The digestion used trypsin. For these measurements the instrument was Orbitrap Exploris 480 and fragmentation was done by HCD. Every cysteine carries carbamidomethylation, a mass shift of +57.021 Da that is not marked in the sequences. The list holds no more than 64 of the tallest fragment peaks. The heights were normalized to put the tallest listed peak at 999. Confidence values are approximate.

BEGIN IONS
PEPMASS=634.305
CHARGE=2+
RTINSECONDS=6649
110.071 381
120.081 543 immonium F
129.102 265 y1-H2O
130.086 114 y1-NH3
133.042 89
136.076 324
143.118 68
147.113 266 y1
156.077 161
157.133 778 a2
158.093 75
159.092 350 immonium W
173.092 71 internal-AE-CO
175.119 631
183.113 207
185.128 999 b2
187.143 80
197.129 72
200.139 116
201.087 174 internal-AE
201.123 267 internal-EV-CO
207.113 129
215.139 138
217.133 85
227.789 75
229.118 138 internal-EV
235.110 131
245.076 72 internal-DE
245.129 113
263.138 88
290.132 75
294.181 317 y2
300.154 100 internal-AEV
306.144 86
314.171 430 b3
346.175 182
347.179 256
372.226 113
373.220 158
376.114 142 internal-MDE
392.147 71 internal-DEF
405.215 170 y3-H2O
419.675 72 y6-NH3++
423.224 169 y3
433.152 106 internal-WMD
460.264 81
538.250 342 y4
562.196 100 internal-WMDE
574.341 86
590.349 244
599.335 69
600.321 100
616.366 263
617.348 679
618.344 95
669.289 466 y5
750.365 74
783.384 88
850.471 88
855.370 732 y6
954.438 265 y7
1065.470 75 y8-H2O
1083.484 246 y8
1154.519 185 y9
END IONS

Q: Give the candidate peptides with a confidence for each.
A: LAEVWMDEFK (very high)

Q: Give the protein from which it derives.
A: Polypeptide N-acetylgalactosaminyltransferase 1 (Galnt1, O08912), residues 369 to 378; it is shared, with other genes numbering 1.